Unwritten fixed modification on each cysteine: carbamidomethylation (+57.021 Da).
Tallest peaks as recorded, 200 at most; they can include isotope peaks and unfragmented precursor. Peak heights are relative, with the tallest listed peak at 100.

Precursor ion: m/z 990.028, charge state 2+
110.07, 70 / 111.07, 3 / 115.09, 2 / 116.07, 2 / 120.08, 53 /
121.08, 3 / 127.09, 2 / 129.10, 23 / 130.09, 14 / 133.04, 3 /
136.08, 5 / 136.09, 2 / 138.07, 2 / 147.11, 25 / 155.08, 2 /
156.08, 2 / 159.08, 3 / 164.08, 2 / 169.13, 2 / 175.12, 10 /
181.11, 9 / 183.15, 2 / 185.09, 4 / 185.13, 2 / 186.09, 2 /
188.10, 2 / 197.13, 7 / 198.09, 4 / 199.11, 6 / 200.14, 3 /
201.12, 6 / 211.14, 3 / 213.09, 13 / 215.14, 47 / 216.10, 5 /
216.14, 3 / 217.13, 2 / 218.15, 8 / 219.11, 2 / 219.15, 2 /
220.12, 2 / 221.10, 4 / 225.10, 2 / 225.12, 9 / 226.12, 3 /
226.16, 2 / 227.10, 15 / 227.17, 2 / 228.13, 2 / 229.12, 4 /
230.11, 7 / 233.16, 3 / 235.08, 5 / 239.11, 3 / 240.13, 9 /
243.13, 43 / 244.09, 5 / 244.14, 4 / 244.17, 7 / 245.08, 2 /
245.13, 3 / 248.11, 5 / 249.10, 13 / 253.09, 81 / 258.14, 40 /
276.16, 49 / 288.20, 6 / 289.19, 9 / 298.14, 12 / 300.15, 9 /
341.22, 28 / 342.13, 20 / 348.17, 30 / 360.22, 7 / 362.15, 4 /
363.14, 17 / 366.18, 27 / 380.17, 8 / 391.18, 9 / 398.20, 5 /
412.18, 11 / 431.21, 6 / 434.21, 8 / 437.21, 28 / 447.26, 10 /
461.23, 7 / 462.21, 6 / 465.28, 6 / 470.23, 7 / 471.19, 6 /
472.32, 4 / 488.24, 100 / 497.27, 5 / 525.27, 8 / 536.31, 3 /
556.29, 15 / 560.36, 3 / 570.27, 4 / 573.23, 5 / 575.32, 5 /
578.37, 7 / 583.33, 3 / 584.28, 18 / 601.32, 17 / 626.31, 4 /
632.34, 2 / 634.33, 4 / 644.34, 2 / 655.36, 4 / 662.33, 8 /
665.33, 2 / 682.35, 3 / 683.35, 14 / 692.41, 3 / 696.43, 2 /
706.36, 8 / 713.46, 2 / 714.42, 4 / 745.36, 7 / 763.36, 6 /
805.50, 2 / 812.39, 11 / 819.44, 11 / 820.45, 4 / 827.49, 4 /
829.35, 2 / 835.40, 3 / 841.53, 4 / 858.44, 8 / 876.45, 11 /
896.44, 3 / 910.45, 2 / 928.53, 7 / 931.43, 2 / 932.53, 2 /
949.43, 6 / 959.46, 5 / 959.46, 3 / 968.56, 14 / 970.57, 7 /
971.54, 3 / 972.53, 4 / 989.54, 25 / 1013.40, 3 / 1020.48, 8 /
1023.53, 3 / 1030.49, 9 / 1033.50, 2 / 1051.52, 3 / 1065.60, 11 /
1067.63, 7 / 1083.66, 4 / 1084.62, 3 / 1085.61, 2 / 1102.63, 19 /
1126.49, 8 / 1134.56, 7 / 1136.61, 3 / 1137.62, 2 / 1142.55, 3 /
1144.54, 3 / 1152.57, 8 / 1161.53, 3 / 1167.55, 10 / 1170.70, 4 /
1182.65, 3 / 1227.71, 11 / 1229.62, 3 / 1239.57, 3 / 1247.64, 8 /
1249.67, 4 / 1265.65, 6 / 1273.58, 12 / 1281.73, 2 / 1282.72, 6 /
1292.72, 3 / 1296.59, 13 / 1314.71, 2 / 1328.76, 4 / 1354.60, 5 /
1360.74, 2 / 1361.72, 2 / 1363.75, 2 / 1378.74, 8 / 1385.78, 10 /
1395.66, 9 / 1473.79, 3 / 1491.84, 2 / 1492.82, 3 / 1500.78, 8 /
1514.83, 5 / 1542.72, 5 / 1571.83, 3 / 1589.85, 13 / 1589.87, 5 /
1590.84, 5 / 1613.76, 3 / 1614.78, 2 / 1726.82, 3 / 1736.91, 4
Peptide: ELFPEANLHTIIIPDEK
Conf.: very strong, 99%
Competing matches: -
Share of listed intensity explained: 40% | Bonds covered: 13 of 16 | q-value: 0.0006 | Neutral mass: 1978.041 Da
Peak annotations: 110.07 immonium H; 111.07 immonium H isotope; 120.08 immonium F; 121.08 immonium F isotope; 129.10 y_1-H2O; 130.09 y_1-NH3; 147.11 y_1; 215.14 a_2; 216.14 a_2 isotope; 225.12 b_2-H2O; 243.13 b_2; 244.14 b_2 isotope; 258.14 y_2-H2O; 276.16 y_2; 298.14 int. PEA; 342.13 int. PDE; 391.18 y_3; 412.18 int. PEAN; 465.28 int. LHTI; 470.23 y_4-H2O; 488.24 y_4; 525.27 int. PEANL; 601.32 y_5; 662.33 int. PEANLH; 827.49 y_7; 928.53 y_8; 1023.53 a_9; 1033.50 b_9-H2O; 1051.52 b_9; 1065.60 y_9; 1134.56 b_10-H2O; 1152.57 b_10; 1247.64 b_11-H2O; 1265.65 b_11; 1292.72 y_11; 1361.72 b_12-NH3; 1363.75 y_12; 1378.74 b_12; 1571.83 b_14-NH3; 1589.85 y_14; 1590.84 y_14 isotope; 1736.91 y_15

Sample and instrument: The study covers Spodoptera frugiperda and Trichoplusia ni. Recorded for this sample: strain: Sf21; material: cells; extract: tryptic peptides, high pH reversed-phase prefractionated; method: MaxQuant Andromeda peak list, HCD FTMS. Proteins were digested with trypsin. Fragment m/z values are singly charged equivalents where a charge could be assigned, and as recorded otherwise.